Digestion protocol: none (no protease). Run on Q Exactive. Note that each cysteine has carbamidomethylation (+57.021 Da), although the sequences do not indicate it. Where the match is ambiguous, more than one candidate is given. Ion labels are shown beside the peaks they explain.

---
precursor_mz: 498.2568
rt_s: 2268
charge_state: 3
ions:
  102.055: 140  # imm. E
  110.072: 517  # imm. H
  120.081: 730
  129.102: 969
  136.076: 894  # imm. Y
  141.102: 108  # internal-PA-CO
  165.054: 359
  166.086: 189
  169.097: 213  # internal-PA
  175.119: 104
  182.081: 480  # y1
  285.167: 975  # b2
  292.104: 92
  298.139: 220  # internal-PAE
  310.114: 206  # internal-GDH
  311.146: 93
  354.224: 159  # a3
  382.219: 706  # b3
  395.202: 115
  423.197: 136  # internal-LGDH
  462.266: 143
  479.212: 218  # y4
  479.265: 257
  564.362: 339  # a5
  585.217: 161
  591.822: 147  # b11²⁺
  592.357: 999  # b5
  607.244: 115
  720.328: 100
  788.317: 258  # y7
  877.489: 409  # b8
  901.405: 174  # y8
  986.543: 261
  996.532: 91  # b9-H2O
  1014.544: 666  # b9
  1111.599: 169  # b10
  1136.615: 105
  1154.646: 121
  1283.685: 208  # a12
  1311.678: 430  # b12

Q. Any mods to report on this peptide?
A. Negative.

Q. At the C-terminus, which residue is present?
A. Residue: tyrosine (Y).

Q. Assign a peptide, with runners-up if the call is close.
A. RQPPLLGDHPAEY [99%]